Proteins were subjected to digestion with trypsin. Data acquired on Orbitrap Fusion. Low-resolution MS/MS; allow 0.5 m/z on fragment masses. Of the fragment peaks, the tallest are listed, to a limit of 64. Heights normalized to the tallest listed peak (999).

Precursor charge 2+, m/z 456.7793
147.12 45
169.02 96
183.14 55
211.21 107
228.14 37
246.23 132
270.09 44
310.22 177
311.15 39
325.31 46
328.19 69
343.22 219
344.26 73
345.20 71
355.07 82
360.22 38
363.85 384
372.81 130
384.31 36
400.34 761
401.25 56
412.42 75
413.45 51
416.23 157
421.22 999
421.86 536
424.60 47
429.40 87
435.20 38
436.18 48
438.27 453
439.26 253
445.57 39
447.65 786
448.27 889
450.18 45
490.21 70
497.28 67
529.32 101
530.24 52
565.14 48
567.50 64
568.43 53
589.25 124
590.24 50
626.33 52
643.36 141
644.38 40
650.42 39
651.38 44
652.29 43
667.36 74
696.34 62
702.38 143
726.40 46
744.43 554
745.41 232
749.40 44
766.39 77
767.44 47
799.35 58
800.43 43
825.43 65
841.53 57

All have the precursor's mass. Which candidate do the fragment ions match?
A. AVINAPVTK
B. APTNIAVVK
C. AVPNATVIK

Candidate B. Match counts for b and y ions: 4 for A, 17 for B and 4 for C.

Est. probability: 0.99
Explained peaks: 147.12 -> y(1), 169.02 -> b(2), 228.14 -> y(2)-H2O, 246.23 -> y(2), 270.09 -> b(3), 328.19 -> y(3)-NH3, 345.20 -> y(3), 363.85 -> y(7)-H2O++, 372.81 -> y(7)++, 416.23 -> y(4), 421.22 -> y(8)++, 448.27 -> prec-H2O++, 497.28 -> b(5), 529.32 -> y(5), 626.33 -> y(6)-NH3, 643.36 -> y(6), 644.38 -> y(6) 13C, 667.36 -> b(7), 726.40 -> y(7)-H2O, 744.43 -> y(7), 745.41 -> y(7) 13C, 749.40 -> b(8)-NH3, 766.39 -> b(8), 767.44 -> b(8) 13C, 841.53 -> y(8)